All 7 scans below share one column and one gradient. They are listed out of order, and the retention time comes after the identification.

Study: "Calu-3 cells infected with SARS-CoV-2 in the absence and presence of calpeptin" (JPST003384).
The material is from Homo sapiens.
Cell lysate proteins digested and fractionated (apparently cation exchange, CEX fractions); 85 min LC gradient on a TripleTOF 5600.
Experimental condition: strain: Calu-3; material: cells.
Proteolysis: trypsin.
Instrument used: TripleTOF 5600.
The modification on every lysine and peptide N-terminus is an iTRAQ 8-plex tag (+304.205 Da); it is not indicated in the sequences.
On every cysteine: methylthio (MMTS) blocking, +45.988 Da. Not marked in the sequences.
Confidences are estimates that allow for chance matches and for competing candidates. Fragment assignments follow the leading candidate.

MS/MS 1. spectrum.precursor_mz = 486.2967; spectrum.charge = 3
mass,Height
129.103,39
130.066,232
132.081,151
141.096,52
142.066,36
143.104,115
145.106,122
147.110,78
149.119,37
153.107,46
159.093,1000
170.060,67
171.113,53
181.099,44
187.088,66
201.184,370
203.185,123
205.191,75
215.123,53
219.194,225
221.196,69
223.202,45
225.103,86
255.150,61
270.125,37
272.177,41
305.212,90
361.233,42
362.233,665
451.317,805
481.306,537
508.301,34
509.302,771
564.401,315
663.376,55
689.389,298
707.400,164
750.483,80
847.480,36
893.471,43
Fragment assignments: 451.317 (y1 +K); 564.401 (y2 +L); 750.483 (y3 +W); 362.233 (b1 +G); 509.302 (b2 +F); 707.400 (b4 +PT); 893.471 (b5 +W); 689.389 (b4-H2O); 481.306 (a2); 159.093 (immonium W); 305.212 (cleaved tag)
Interpretation: GFPTWLK (prob. 0.99)
tR = 48.0 min

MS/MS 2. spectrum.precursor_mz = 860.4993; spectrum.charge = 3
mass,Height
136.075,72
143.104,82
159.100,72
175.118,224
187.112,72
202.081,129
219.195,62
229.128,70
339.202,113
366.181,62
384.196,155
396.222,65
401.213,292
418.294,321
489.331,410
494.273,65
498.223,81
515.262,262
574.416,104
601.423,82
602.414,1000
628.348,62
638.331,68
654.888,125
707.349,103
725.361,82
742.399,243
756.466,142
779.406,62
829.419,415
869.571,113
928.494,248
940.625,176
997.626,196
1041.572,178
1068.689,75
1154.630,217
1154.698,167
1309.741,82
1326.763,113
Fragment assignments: 175.118 (y1 +R); 401.213 (y3 +PE); 515.262 (y4 +N); 628.348 (y5 +L); 742.399 (y6 +N); 829.419 (y7 +S); 928.494 (y8 +V); 1041.572 (y9 +L); 418.294 (b1 +I); 489.331 (b2 +A); 602.414 (b3 +I); 869.571 (b6 +PGL); 940.625 (b7 +A); 997.626 (b8 +G); 1068.689 (b9 +A); 1326.763 (b12 +GNS); 498.223 (y4-NH3); 725.361 (y6-NH3); 1309.741 (b12-NH3); 574.416 (a3); 202.081 (int(NS)); 339.202 (int(AIPG)); 396.222 (int(PGLAG))
Interpretation: IAIPGLAGAGNSVLLVSNLNPER (prob. 0.99)
tR = 60.6 min

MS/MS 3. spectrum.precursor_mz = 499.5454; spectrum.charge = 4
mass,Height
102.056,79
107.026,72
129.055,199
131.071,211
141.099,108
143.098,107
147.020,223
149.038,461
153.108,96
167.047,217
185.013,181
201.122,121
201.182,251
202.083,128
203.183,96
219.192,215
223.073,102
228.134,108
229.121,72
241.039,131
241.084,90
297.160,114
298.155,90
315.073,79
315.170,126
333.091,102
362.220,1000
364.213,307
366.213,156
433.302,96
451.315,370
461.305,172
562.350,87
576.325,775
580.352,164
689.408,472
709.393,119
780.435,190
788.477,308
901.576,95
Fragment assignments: 451.315 (y1 +K); 580.352 (y2 +E); 709.393 (y3 +E); 780.435 (y4 +A); 461.305 (b2 +GV); 576.325 (b3 +D); 689.408 (b4 +L); 788.477 (b5 +V); 562.350 (y2-H2O); 433.302 (a2); 102.056 (immonium E)
Interpretation: GVDLVLNSLAEEK (prob. 0.99)
tR = 55.6 min

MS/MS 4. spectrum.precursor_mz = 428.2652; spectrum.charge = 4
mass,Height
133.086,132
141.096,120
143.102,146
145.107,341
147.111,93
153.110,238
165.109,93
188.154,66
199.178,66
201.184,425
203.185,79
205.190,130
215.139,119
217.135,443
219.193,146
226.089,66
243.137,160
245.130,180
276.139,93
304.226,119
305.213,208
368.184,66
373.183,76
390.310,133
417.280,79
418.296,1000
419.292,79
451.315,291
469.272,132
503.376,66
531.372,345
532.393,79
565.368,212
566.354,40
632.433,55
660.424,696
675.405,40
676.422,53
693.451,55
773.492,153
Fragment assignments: 451.315 (y1 +K); 565.368 (y2 +N); 469.272 (y5(2+) +PFQ); 418.296 (b1 +I); 531.372 (b2 +I); 660.424 (b3 +E); 773.492 (b4 +L); 675.405 (y3-H2O); 503.376 (a2); 632.433 (a3); 373.183 (int(PFQ)); 305.213 (cleaved tag)
Interpretation: IIELPFQNK (prob. 0.99)
tR = 51.5 min

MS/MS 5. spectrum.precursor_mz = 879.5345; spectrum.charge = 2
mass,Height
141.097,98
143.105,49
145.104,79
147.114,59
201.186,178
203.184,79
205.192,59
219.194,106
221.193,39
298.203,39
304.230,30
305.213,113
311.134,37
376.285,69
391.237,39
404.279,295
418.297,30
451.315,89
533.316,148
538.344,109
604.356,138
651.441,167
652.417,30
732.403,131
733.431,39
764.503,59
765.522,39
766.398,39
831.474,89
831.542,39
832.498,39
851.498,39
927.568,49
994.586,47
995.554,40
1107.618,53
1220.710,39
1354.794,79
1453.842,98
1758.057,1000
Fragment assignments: 451.315 (y1 +K); 538.344 (y2 +S); 651.441 (y3 +L); 764.503 (y4 +I); 927.568 (y5 +Y); 1354.794 (y9); 404.279 (b1 +V); 533.316 (b2 +E); 604.356 (b3 +A); 732.403 (b4 +Q); 831.474 (b5 +V); 1107.618 (b7 +YI); 1220.710 (b8 +L); 376.285 (a1); 1758.057 (p)
Interpretation: VEAQVYILSK (prob. 0.99)
tR = 46.6 min

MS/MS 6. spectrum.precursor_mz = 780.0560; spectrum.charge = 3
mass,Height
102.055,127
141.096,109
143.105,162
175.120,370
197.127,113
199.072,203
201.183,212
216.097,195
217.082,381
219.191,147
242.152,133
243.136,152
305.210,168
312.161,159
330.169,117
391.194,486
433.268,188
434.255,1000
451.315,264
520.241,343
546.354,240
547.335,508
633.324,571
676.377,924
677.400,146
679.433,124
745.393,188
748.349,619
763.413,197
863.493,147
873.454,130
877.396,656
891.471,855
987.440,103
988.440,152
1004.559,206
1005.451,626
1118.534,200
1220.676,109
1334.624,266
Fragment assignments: 175.120 (y1 +R); 391.194 (y3 +SE); 520.241 (y4 +E); 633.324 (y5 +L); 748.349 (y6 +D); 877.396 (y7 +E); 1005.451 (y8 +Q); 1118.534 (y9 +L); 1334.624 (y11 +SE); 434.255 (b1 +E); 547.335 (b2 +L); 676.377 (b3 +E); 763.413 (b4 +S); 891.471 (b5 +Q); 1004.559 (b6 +I); 987.440 (y8-H2O); 988.440 (y8-NH3); 745.393 (b4-H2O); 873.454 (b5-H2O); 199.072 (int(ES-H2O)); 216.097 (int(SQ)); 217.082 (int(ES)); 242.152 (int(QI)); 243.136 (int(LE)); 330.169 (int(LES)); 102.055 (immonium E)
Interpretation: ELESQISELQEDLESER (prob. 0.99)
tR = 58.5 min

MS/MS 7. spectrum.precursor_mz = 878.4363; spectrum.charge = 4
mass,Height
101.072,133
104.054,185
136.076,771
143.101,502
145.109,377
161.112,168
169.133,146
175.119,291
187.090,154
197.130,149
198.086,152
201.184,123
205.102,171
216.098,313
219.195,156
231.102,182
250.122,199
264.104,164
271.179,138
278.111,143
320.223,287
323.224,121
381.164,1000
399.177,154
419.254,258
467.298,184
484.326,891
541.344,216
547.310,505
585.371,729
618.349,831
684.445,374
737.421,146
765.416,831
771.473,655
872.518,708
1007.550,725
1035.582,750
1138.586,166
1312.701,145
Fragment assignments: 175.119 (y1 +R); 484.326 (y4 +PVL); 585.371 (y5 +T); 684.445 (y6 +V); 771.473 (y7 +S); 872.518 (y8 +T); 1035.582 (y9 +Y); 1312.701 (y11 +NY); 419.254 (b1 +N); 547.310 (b2 +Q); 618.349 (b3 +A); 765.416 (b4 +F); 1007.550 (b6 +IE); 1138.586 (b7 +M); 271.179 (y2-NH3); 467.298 (y4-NH3); 737.421 (a4); 169.133 (int(PV-CO)); 197.130 (int(PV)); 198.086 (int(NT-H2O)); 216.098 (int(NT)); 278.111 (int(NY)); 101.072 (immonium Q); 104.054 (immonium M); 136.076 (immonium Y)
Interpretation: NQAFIEMNTEEAANTMVNYYTSVTPVLR (prob. 0.99)
tR = 64.9 min